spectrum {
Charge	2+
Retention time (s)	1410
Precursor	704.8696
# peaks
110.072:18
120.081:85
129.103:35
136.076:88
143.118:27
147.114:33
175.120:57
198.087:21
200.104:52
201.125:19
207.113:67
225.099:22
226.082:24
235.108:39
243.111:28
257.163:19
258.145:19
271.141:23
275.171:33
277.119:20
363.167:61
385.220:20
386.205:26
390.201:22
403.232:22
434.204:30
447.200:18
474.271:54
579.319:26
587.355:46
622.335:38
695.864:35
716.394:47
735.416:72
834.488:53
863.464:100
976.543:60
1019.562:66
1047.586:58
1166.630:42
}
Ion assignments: 175.120 y1+ | 622.335 y5+ | 735.416 y6+ | 834.488 y7+ | 1019.562 y9+ | 1166.630 y10+ | 243.111 b2+ | 447.200 b4+ | 257.163 y2-NH3+ | 225.099 b2-H2O+ | 226.082 b2-NH3+ | 695.864 parent-H2O++ | 120.081 immonium F | 136.076 immonium Y
Candidate peptides: {"QNFGQVLNAYVR": 0.99}
Modifications: none
Elemental formula: C63H97N19O18
Theoretical neutral mass: 1407.7259 Da
Precursor mass error: -0.9 ppm
Intensity explained: 40%
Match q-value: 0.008
Measured neutral mass: 1407.725 Da
Termini: one end was not made by the enzyme

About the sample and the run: For digestion, trypsin was used. MS/MS on Q Exactive HF, fragmentation by HCD.